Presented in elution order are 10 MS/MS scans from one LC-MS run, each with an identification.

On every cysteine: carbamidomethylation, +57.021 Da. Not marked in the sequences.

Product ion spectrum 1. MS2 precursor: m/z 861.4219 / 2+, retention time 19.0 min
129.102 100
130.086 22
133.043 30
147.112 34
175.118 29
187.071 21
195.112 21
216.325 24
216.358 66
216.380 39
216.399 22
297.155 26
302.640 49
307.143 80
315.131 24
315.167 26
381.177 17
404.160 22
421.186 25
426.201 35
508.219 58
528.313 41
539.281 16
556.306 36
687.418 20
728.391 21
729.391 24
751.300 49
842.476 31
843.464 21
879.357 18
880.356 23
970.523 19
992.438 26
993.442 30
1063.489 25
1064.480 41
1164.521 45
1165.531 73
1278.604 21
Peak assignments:
  129.102 y1-18
  307.143 y2
  1165.531 y10 13C
  508.219 y4
  751.300 y6
  1164.521 y10
  528.313 a5
  556.306 b5
  426.201 b4-17
  147.112 y1
  993.442 y8 13C
  133.043 Imm-C(cam)
  992.438 y8
  297.155 b3-18
  315.167 b3
  421.186 y3
  1063.489 y9
  315.131 internal GEQ
  729.391 b7 13C
  880.356 y7 13C
  130.086 y1-17
  404.160 y3-17
  187.071 internal GE
  728.391 b7
  879.357 y7
  539.281 b5-17
Proposed peptides:
- KGEQITALQNESNCK selected as M+2 0.98
Mods: only the fixed ones
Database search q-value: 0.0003
Protein match: Far upstream fuse binding protein (A0A068Y9H3)

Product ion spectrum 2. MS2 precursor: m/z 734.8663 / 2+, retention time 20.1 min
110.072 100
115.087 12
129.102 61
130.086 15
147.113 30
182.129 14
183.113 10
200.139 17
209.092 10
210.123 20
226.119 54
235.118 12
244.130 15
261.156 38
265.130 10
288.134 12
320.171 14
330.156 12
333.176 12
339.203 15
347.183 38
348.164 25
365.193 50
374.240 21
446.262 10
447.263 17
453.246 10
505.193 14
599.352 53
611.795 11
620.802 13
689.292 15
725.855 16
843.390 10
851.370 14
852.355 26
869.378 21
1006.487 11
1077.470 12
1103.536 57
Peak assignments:
  110.072 Imm-H
  129.102 y1-18
  1103.536 y9
  226.119 internal PQ
  599.352 y5
  365.193 b3
  347.183 b3-18
  261.156 y2
  147.113 y1
  852.355 b7-17
  348.164 b3-17
  869.378 b7
  374.240 y3
  210.123 b2-18
  200.139 a2
  725.855 precursor-17^2
  130.086 y1-17
  339.203 internal PQL
  244.130 y2-17
  689.292 b6-17
  851.370 b7-18
  505.193 internal PDEY
  620.802 y10^2
  1077.470 b9-17
  235.118 internal HP
  611.795 y10-18^2
  1006.487 y8
  453.246 internal PQLN
Proposed peptides:
- QVHPDEYPQLNK selected as M+1 0.99
Mods: none
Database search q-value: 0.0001
Protein match: threonine--tRNA ligase (EmuJ_000375800, A0A068Y0I8)

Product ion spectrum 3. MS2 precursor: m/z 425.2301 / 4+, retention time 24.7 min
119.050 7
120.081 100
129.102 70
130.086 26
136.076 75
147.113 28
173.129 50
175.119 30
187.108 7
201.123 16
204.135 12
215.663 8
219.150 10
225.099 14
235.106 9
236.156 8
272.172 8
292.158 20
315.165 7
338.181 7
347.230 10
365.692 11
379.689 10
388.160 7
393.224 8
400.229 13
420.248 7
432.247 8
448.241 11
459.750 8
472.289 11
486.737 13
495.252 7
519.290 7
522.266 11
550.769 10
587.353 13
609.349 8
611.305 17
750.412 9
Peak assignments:
  120.081 Imm-F
  136.076 Imm-Y
  129.102 y1-18
  173.129 internal SL-28
  147.113 y1
  130.086 y1-17
  611.305 b5
  201.123 internal SL
  225.099 internal HS
  486.737 b8^2
  448.241 internal GRPH
  550.769 b9^2
  347.230 y3
  379.689 b6^2
  338.181 internal LHS
Proposed peptides:
- YGRPHFVDQLHSLK selected as M+1 0.85
Mods: none
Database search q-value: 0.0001
Protein match: Methionine aminopeptidase (EmuJ_000923200, A0A068Y9T0)

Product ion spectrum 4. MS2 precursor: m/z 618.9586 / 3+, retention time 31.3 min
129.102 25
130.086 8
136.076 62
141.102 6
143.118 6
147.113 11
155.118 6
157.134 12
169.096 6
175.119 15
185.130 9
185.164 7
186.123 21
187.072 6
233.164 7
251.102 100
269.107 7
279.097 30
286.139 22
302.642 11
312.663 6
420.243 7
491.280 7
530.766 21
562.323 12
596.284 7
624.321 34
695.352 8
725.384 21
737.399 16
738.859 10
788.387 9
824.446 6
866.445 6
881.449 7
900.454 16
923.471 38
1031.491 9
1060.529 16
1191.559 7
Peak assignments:
  251.102 a2
  136.076 Imm-Y
  923.471 y9
  624.321 y6
  279.097 b2
  286.139 internal VDA
  530.766 y10^2
  737.399 y7
  1060.529 y10
  175.119 y1
  738.859 y14^2
  788.387 y15^2
  269.107 internal MH
  596.284 y11^2
  1191.559 y11
  312.663 y6^2
  187.072 internal DA
  866.445 y8
Proposed peptides:
- DYVDAVMHGELPSHAGR selected as M+1 0.99
Mods: none
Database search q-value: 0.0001
Protein match: COP9 signalosome complex subunit 6 (EmuJ_000331200, A0A068Y0F5)

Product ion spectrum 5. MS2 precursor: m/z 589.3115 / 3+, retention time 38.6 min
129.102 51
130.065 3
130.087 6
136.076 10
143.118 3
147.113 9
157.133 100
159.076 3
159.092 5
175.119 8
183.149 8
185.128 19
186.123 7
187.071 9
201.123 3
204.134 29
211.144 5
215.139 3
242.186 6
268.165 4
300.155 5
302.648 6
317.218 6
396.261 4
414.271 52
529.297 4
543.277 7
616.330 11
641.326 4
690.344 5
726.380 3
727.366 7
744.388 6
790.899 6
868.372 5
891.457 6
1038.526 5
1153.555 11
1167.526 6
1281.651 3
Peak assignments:
  157.133 a2
  414.271 y4
  129.102 y1-18
  204.134 y2
  185.128 b2
  1153.555 y10
  616.330 y6
  147.113 y1
  187.071 internal GE
  183.149 internal PL-28
  727.366 y7-17
  186.123 y2-18
  744.388 y7
  242.186 internal IK
  317.218 y3
  891.457 y8
  790.899 y14^2
  130.087 y1-17
  211.144 internal PL
  300.155 y6-17^2
  1038.526 y9
  641.326 y11^2
  396.261 y4-18
  268.165 internal PLG
  529.297 y5
  159.076 internal GE-28
  726.380 y7-18
  1281.651 y11
Proposed peptides:
- AIGEIKDFFQSDPLGK selected as M+1 0.99
Mods: none
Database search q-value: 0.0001

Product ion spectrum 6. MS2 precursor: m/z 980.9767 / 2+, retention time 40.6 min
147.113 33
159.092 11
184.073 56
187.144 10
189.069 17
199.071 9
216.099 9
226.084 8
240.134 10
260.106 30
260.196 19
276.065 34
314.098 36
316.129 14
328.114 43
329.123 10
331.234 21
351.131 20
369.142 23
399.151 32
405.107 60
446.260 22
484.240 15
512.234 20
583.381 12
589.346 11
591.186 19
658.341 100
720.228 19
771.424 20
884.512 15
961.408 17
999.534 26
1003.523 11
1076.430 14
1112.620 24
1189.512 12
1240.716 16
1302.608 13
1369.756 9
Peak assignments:
  658.341 y6
  405.107 b3
  328.114 internal PDD
  276.065 b2
  147.113 y1
  399.151 internal PDDA
  999.534 y9
  1112.620 y10
  446.260 y4
  331.234 y3
  512.234 internal PDDAL
  771.424 y7
  720.228 b5
  260.196 y2
  591.186 b4
  961.408 b7
  1240.716 y11
  884.512 y8
  1076.430 b8
  316.129 internal EW
  1302.608 b10
  1189.512 b9
  159.092 Imm-W
  1369.756 y12
Proposed peptides:
- DCEWEKIDLLPDDALK selected as M+1 0.99
Mods: only the fixed ones
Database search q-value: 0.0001
Protein match: UTP--glucose-1-phosphate uridylyltransferase (EmuJ_000843500, A0A068Y7S5)

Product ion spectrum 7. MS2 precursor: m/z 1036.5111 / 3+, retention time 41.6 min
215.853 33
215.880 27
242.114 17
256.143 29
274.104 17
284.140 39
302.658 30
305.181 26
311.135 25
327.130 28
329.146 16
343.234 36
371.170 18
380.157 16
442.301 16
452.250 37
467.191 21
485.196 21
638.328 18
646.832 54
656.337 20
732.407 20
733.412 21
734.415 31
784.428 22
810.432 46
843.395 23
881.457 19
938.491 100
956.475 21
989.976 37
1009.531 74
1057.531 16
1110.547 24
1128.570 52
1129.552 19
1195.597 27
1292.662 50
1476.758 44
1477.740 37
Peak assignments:
  938.491 y10
  1009.531 y11
  646.832 y13^2
  1128.570 b11
  1292.662 y13
  810.432 y8
  1476.758 y15
  284.140 internal PW
  989.976 y21^2
  452.250 y4
  256.143 internal PW-28
  327.130 b4-18
  1195.597 y12
  305.181 y3
  1110.547 b11-18
  843.395 b8
  956.475 b9
  656.337 internal PSWLTA
  371.170 internal PSW
  638.328 y13-17^2
  274.104 b3
  242.114 internal PGS
  1057.531 b10
  329.146 internal PGSS
Proposed peptides:
- DASAKPSWLTAPGSSSSPSPWAGAGSTLFSAK selected as M+1 0.90
Mods: none
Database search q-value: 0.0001
Protein match: E3 SUMO protein ligase RanBP2 (EmuJ_000906500, A0A068Y9F1)

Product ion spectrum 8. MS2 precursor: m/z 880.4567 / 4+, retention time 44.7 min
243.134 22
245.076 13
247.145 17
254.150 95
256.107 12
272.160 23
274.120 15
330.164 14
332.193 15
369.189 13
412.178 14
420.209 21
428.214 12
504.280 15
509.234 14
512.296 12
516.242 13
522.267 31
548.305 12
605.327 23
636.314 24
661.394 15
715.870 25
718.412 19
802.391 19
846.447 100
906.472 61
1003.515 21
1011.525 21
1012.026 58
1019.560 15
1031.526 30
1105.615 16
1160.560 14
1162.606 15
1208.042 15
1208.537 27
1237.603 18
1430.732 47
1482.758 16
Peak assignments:
  254.150 b3-18
  906.472 y9
  1430.732 y15
  715.870 y15^2
  272.160 b3
  605.327 y6
  718.412 y7
  504.280 y5
  332.193 y3
  1019.560 y10
Proposed peptides:
- GTLVDESTYDLIYRPIHLPGGEAIGMLTTAGQK selected as M+2 0.90
Mods: none
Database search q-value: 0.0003
Protein match: 2-phosphoxylose phosphatase 1 (EmuJ_000391250, A0A068Y3M1)

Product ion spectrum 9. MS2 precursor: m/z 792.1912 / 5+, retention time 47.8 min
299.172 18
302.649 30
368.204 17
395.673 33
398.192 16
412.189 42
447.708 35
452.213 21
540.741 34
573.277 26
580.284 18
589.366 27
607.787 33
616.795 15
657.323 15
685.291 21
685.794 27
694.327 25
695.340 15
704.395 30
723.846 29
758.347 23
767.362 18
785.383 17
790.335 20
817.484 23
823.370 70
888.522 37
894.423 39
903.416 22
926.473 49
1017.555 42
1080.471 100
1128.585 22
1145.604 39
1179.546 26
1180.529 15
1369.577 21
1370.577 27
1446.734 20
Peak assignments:
  1080.471 b10
  823.370 b7
  926.473 y25^3
  412.189 b7^2
  1017.555 y9
  894.423 b8
  1145.604 y10
  888.522 y8
  447.708 b8^2
  540.741 b10^2
  704.395 y6
  589.366 y5
  1179.546 b11
  694.327 b6
  817.484 y7
  1128.585 y10-17
  1446.734 y13
  580.284 b5
  368.204 b3
Proposed peptides:
- NPRPDNEAADVPPEVDHDILESVDSVQEAIDSLNKK selected as M+1 0.90
Mods: none
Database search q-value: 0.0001
Protein match: Phosphatase 2a inhibitor i2pp2a (EmuJ_000465500, A0A068XZ08)

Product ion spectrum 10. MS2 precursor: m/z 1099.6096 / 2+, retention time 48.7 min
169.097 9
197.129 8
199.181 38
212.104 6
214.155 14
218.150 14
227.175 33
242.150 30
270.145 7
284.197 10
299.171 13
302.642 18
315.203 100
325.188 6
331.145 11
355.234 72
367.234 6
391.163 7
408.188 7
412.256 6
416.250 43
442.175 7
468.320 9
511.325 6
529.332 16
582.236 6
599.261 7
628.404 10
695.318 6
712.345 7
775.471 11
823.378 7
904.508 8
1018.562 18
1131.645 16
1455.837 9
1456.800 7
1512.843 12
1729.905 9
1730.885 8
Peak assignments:
  315.203 y3
  355.234 b3
  416.250 y4
  199.181 a2
  227.175 b2
  242.150 internal LQ
  1018.562 y9
  529.332 y5
  1131.645 y10
  218.150 y2
  214.155 internal LQ-28
  299.171 internal QLG
  1512.843 y14
  331.145 internal LGC
  775.471 y7
  628.404 y6
  169.097 internal PA
  1729.905 y16
  468.320 b4
  904.508 y8
  391.163 internal NEF
  270.145 internal TPA
  325.188 internal PNL
  511.325 y5-18
  212.104 internal PN
  412.256 internal LQLG
Proposed peptides:
- LLQLGCGPNLLNEFVLTPAK selected as M+1 0.99
Mods: only the fixed ones
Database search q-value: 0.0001
Protein match: Alpha adducin (EmuJ_000104300, A0A087VY88)

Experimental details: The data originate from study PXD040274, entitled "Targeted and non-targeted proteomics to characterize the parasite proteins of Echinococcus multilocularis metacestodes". Taxonomy: Echinococcus multilocularis. The sample: material: metacestode vesicle tissue; method: nanoLC C18, Q Exactive, data-dependent label-free. The sample was digested using trypsin. Which fragmentation method? HCD.